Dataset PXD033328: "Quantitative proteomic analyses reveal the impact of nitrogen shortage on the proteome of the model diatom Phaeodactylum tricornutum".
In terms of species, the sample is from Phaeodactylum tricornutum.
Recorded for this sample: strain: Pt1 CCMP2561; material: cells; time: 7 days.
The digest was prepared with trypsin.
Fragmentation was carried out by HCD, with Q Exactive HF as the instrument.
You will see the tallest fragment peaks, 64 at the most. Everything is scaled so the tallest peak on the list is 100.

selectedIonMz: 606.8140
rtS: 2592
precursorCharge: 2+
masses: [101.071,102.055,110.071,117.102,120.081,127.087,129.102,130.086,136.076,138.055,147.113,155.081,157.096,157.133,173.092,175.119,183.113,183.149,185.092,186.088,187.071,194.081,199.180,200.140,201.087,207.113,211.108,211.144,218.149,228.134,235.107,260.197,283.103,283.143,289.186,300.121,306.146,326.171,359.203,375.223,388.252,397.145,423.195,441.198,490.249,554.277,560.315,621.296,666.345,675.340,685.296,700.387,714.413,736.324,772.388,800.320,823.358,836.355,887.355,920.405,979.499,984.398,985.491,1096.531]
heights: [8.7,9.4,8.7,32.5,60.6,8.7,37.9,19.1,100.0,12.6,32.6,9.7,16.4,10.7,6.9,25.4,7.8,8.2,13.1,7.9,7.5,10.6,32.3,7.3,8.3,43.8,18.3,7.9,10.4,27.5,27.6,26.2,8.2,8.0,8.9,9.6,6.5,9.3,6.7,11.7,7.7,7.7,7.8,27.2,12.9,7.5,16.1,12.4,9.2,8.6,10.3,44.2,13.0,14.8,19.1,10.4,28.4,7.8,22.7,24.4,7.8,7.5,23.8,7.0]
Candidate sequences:
- VQGNNPLDDLK 99%
Modified residues: none; Elemental formula: C51H85N15O19; Error: -1.0 ppm; Explained intensity: 29%; Cleavages seen: 6 of 10; Measured neutral mass: 1211.613 Da; Order not shown by the fragments: V1-Q2, G3-N5, P6-L7
Peak assignments: y1 = 147.11, y2 = 260.20, y3 = 375.22, y4 = 490.25, y6 = 700.39, y9 = 985.49, b2 = 228.13, y1-H2O = 129.10, y1-NH3 = 130.09, y10-NH3 = 1096.53, b2-NH3 = 211.11, a2 = 200.14, int PLD = 326.17, int PLDD = 441.20, int PLDDL = 554.28, immonium Q = 101.07